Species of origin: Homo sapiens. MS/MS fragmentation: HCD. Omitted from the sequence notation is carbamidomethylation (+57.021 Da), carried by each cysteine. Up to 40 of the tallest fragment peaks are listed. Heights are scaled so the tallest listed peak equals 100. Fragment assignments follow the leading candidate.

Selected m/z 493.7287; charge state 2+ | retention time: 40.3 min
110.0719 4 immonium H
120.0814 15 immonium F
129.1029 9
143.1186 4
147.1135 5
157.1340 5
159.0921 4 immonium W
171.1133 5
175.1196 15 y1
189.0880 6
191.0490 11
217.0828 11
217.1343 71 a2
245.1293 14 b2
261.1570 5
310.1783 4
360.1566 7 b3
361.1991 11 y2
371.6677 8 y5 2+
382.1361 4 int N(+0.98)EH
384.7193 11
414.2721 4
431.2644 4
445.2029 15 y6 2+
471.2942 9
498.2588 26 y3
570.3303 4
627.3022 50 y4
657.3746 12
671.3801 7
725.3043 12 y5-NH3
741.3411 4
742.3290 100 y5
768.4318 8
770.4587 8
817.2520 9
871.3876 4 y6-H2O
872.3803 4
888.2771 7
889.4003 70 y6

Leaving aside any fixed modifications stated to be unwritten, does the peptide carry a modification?
Yes, this peptide has deamidation on N3.

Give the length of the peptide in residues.
Residues: 7.

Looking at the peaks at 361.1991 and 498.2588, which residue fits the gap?
A difference of 137.0597 is observed; it matches histidine (H), residue mass 137.0589.

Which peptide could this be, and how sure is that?
PFN(+0.98)EHWR (prob. 99%)

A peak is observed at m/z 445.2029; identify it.
The ion observed at m/z 445.2029 is y6 2+. It represents the last 6 residues (FNEHWR), charge 2+.